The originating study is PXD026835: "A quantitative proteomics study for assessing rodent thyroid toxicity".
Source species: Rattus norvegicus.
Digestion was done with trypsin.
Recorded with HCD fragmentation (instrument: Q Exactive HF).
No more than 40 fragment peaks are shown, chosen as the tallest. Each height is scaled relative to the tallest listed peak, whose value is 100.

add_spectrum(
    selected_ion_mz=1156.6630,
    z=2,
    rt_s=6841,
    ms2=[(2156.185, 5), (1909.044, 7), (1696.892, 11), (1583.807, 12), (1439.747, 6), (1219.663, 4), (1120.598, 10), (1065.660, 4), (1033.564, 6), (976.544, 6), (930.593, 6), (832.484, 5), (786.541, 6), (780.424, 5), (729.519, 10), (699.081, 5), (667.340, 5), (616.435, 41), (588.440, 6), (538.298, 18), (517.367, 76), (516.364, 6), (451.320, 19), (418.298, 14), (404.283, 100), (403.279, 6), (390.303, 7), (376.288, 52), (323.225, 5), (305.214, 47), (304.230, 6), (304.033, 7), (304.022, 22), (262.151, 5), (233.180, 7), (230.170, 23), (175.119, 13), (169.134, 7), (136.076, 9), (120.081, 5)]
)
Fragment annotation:
  175.119 y1 +R
  262.151 y2 +S
  538.298 y4 +YL
  667.340 y5 +E
  780.424 y6 +L
  976.544 y8 +PV
  1033.564 y9 +G
  1120.598 y10 +S
  1219.663 y11 +V
  1439.747 y13 +GY
  1583.807 y15 +GS
  1696.892 y16 +L
  1909.044 y18 +LV
  404.283 b1 +(+304.21)-V
  517.367 b2 +L
  616.435 b3 +V
  729.519 b4 +L
  786.541 b5 +G
  930.593 b7 +SG
  376.288 a1
  588.440 a3
  136.076 imm. Y
  305.214 tag ion
First choice: (+304.21)-VLVLGSGYVSGPVLEYLSR
Conf.: very high, 99%
Next best: none found
Mods: a TMTpro tag on the N-terminus
Calculated mass: 2311.3112 Da
Precursor error: +0.1 ppm
Backbone bonds with an ion: 16 of 18
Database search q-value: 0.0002
Neutral mass: 2311.311 Da
Residues whose order the peaks leave open: P12-V13, Y16-L17